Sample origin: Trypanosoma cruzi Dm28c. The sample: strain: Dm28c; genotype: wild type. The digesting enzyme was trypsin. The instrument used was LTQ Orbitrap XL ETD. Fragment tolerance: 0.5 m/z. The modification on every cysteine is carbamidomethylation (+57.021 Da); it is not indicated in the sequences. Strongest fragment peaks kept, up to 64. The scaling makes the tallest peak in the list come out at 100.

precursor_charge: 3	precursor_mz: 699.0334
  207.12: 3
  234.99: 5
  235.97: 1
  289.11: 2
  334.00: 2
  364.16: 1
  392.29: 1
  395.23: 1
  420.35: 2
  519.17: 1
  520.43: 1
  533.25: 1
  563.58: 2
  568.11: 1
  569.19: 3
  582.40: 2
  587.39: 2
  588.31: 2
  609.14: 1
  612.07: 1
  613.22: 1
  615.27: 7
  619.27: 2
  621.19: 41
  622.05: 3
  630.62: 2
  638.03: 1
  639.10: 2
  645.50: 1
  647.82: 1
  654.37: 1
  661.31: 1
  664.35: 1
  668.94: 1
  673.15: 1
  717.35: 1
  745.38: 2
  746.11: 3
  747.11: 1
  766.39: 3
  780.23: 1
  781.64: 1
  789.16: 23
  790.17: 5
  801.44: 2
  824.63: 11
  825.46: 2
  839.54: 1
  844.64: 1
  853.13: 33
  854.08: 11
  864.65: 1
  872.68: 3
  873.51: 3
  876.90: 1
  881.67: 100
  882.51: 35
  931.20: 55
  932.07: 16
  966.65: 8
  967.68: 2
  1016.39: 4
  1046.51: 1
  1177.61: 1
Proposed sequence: YAVGGASNTVCLLAVSAEGKK
Chance of being right: 0.99
PTMs: only the fixed ones | Chemical formula: C90H151N25O30S | Error: +0.2 ppm | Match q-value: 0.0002 | Source protein: Uncharacterized protein (TCDM_08541, V5BGQ4) | Stretches of unproven order: Y1-A2, A6-S7, N8-V15, S16-K21
Peak annotations: a2 207.12, b2 234.99, b3 334.00, y17 3+ 569.19, y6 619.27, y19 3+ 621.19, y14 2+ 745.38, y8 or y15 2+ 789.16, y16 2+ 824.63, y17 2+ 853.13, y18 2+ 881.67, y19 2+ 931.20